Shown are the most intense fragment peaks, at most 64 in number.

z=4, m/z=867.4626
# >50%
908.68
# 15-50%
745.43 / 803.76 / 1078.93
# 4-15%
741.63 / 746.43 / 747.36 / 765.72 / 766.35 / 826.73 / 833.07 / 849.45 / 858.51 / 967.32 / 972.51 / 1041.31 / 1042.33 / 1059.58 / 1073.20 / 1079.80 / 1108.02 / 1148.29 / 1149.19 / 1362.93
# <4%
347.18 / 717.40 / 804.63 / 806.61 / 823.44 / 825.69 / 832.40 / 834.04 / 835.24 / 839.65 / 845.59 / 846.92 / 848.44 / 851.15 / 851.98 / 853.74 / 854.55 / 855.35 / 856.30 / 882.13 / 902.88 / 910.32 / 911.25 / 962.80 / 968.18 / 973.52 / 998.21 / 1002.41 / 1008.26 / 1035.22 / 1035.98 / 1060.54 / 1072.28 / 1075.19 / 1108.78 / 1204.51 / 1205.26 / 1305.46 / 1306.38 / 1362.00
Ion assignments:
347.18,y3 +ISK
745.43,y7
858.51,y8 +L
972.51,y9 +N
1059.58,y10 +S
741.63,b13++
882.13,b16++ +PAL
967.32,b18++ +GI
1148.29,b22++
1305.46,b25++ +LSN
1362.00,b26++ +L
746.43,y7 isotope
973.52,y9 isotope
1060.54,y10 isotope
Rank 1: IINQLESNGQVERPALGISM[Oxidation]AGLSNLPSDVISK - highly likely, 90%
Molecular formula: C148H252N42O51S
Error: +2.2 ppm
Intensity explained: 23%
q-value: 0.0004
Neutral mass: 3465.821 Da
Stretches of unproven order: I1-R13, P14-L16, G17-I18, S19-G22, P27-V30, I31-K33

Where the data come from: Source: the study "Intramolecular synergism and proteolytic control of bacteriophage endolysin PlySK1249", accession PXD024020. The study covers Streptococcus agalactiae FSL S3-026 and Streptococcus dysgalactiae subsp. equisimilis SK1249. Protease: trypsin. Fragment m/z values are accurate only to about 0.5.